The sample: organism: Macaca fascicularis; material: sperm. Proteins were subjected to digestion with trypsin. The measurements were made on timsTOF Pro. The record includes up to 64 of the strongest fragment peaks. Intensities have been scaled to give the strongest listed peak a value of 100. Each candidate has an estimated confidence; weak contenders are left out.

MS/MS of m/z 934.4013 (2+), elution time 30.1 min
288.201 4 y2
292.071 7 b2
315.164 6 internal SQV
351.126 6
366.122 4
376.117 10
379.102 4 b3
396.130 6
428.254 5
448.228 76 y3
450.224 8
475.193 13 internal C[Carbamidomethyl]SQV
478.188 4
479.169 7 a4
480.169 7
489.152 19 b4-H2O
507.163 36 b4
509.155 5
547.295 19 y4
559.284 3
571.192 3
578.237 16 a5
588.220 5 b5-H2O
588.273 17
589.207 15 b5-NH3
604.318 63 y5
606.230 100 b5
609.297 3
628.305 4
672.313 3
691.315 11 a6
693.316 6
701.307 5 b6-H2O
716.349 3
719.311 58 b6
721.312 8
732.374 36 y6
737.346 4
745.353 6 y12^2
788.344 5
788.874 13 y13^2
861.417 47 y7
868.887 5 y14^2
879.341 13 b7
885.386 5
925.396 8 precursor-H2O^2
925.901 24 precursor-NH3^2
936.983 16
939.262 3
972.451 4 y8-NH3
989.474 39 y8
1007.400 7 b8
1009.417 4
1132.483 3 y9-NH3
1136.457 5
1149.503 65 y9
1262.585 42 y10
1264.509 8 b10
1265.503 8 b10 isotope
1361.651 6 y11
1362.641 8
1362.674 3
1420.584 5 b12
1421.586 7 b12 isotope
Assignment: MC[Carbamidomethyl]SQVLC[Carbamidomethyl]QEQGVC[Carbamidomethyl]IR
Confidence in the match: fairly confident
Mass error: -17.6 ppm | Intensity explained: 84% | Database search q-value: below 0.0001 | Neutral mass: 1866.788 Da | Residues the ladder does not order: I14-R15